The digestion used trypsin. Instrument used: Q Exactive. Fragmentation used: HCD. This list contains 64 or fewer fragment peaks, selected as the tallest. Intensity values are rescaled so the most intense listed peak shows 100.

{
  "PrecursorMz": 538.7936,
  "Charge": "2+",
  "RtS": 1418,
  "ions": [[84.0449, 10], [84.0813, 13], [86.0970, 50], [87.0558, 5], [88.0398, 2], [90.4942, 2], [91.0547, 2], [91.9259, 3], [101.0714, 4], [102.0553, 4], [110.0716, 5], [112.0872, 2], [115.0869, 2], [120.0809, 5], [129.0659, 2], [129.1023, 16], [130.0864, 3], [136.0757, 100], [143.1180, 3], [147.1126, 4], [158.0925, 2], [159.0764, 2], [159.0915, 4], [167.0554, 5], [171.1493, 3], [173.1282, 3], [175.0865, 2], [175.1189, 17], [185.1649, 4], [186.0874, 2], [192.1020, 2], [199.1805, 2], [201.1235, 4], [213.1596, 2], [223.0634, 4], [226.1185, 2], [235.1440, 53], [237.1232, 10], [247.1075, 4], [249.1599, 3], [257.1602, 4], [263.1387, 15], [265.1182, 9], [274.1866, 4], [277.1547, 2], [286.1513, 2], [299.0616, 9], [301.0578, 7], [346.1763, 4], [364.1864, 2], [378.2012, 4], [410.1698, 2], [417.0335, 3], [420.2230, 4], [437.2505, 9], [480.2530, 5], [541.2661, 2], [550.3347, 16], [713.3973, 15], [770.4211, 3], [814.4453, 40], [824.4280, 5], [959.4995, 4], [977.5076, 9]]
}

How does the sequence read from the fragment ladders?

The neutral mass of the precursor (m/z 538.7936, 2+) is 1075.573 Da.

y series, C-terminal residue first, counted from water plus a proton (19.018):
y1 175.1189: +156.1011 = R
y2 274.1866: +99.0677 = V
y3 437.2505: +163.0639 = Y
y4 550.3347: +113.0842 = L/I
y5 713.3973: +163.0626 = Y
y6 814.4453: +101.0480 = T
y7 977.5076: +163.0623 = Y
End of the y ladder to MH+: 99.07 = V

b series, N-terminal residue first, counted from a proton (1.007):
b2 263.1387: +262.1314 = a gap, perhaps V + Y
b3 364.1864: +101.0477 = T

Sequence matched: VYTYLYVR (theoretical mass 1075.570 Da). Telling L from I takes more than these masses.

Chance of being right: 99%
Explained peaks: immonium Y 136.0757; a2 235.1440; immonium L/I 86.0970; y6 814.4453; y1 175.1189; y4 550.3347; y5 713.3973; b2 263.1387; YT-28 internal 237.1232; y3 437.2505; y7 977.5076; YT internal 265.1182; y7-18(2+) 480.2530; TYL internal 378.2012; y7-18 959.4995; y3-17 420.2230; y2-17 257.1602; b3-18 346.1763; YT-18 internal 247.1075; y2 274.1866; YL-28 internal 249.1599; b3 364.1864; YL internal 277.1547; immonium R-17 112.0872; YTYL internal 541.2661; y1-17 158.0925